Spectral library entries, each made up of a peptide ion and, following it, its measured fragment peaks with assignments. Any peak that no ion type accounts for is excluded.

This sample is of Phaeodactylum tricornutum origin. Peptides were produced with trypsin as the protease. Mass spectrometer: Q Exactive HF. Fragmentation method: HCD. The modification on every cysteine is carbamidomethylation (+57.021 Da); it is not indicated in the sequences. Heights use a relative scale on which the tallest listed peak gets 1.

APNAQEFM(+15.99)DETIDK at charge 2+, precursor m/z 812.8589
mass=101.0710, height=0.16 <imm. Q>;
mass=102.0559, height=0.09 <imm. E>;
mass=129.1020, height=0.80 <y1-H2O>;
mass=130.0863, height=0.52 <y1-NH3>;
mass=141.1013, height=0.69 <a2>;
mass=147.1124, height=0.80 <y1>;
mass=169.0971, height=0.53 <b2>;
mass=244.1301, height=0.12 <y2-H2O>;
mass=262.1383, height=0.77 <y2>;
mass=265.1283, height=0.11 <b3-H2O>;
mass=283.1393, height=1.00 <b3>;
mass=314.1469, height=0.11 <internal NAQ>;
mass=326.1823, height=0.15 <a4>;
mass=354.1767, height=0.44 <b4>;
mass=375.2218, height=0.16 <y3>;
mass=411.1949, height=0.14 <internal PNAQ>;
mass=476.2693, height=0.17 <y4>;
mass=482.2359, height=0.11 <b5>;
mass=605.3128, height=0.17 <y5>;
mass=720.3344, height=0.19 <y6>;
mass=803.3751, height=0.21 <y7-CH4SO>;
mass=1079.4852, height=0.12 <y9-CH4SO>;
mass=1143.4750, height=0.17 <y9>;
mass=1278.5792, height=0.12 <y11-CH4SO>
Est. probability: 99%

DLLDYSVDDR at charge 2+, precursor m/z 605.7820
mass=136.0753, height=0.34 <imm. Y>;
mass=158.0918, height=0.07 <y1-NH3>;
mass=175.1189, height=0.53 <y1>;
mass=187.1075, height=0.03 <internal SV>;
mass=201.1230, height=1.00 <a2>;
mass=229.1176, height=0.31 <b2>;
mass=230.1237, height=0.05 <b2 13C>;
mass=273.1179, height=0.04 <y2-NH3>;
mass=290.1459, height=0.36 <y2>;
mass=342.2048, height=0.05 <b3>;
mass=388.1500, height=0.03 <y3-NH3>;
mass=504.2409, height=0.05 <y4>;
mass=591.2700, height=0.13 <y5>;
mass=754.3339, height=0.28 <y6>;
mass=869.3534, height=0.24 <y7>;
mass=982.4364, height=0.05 <y8>
Est. probability: 99%

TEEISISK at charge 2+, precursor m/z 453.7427
mass=102.0555, height=0.36 <imm. E>;
mass=129.1024, height=0.44 <y1-H2O>;
mass=130.0865, height=0.23 <y1-NH3>;
mass=147.1129, height=0.41 <y1>;
mass=203.1027, height=1.00 <a2>;
mass=213.0866, height=0.08 <b2-H2O>;
mass=216.1332, height=0.14 <y2-H2O>;
mass=231.0975, height=0.43 <b2>;
mass=234.1451, height=0.63 <y2>;
mass=270.1451, height=0.13 <internal SIS-H2O>;
mass=288.1554, height=0.11 <internal SIS>;
mass=312.1554, height=0.40 <internal EIS-H2O>;
mass=330.1667, height=0.19 <internal EIS>;
mass=342.1287, height=0.04 <b3-H2O>;
mass=347.2281, height=0.18 <y3>;
mass=354.1644, height=0.02 <internal EEI-H2O>;
mass=360.1396, height=0.08 <b3>;
mass=372.1768, height=0.02 <internal EEI>;
mass=401.2414, height=0.03 <internal ISIS>;
mass=416.2473, height=0.02 <y4-H2O>;
mass=434.2618, height=0.40 <y4>;
mass=547.3466, height=0.15 <y5>;
mass=658.3726, height=0.11 <y6-H2O>;
mass=676.3873, height=0.57 <y6>;
mass=787.4147, height=0.09 <y7-H2O>;
mass=805.4279, height=0.21 <y7>
Est. probability: 99%

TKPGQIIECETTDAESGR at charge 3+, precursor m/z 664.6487
mass=101.0711, height=0.20 <imm. Q>;
mass=102.0554, height=0.18 <imm. E>;
mass=133.0426, height=0.15 <imm. C(cam)>;
mass=158.0917, height=0.12 <y1-NH3>;
mass=175.1192, height=0.40 <y1>;
mass=212.1389, height=0.14 <b2-H2O>;
mass=230.1495, height=0.30 <b2>;
mass=232.1390, height=0.06 <y2>;
mass=283.1393, height=0.78 <internal PGQ>;
mass=302.1463, height=0.06 <y3-NH3>;
mass=316.1140, height=0.04 <internal DAE>;
mass=319.1720, height=0.45 <y3>;
mass=391.1264, height=0.04 <internal CET>;
mass=396.2228, height=0.51 <internal PGQI>;
mass=448.2142, height=0.25 <y4>;
mass=509.3091, height=0.19 <internal PGQII>;
mass=519.2519, height=1.00 <y5>;
mass=617.2506, height=0.04 <y6-NH3>;
mass=625.3650, height=0.10 <b6>;
mass=634.2747, height=0.70 <y6>;
mass=638.3475, height=0.15 <internal PGQIIE>;
mass=717.3062, height=0.04 <y7-H2O>;
mass=735.3265, height=0.57 <y7>;
mass=836.3755, height=0.48 <y8>;
mass=867.4858, height=0.06 <b8>;
mass=947.4108, height=0.06 <y9-H2O>;
mass=965.4092, height=0.19 <y9>;
mass=1107.4305, height=0.05 <y10-H2O>;
mass=1125.4426, height=0.12 <y10>;
mass=1254.4768, height=0.13 <y11>;
mass=1367.5658, height=0.05 <y12>
Est. probability: 99%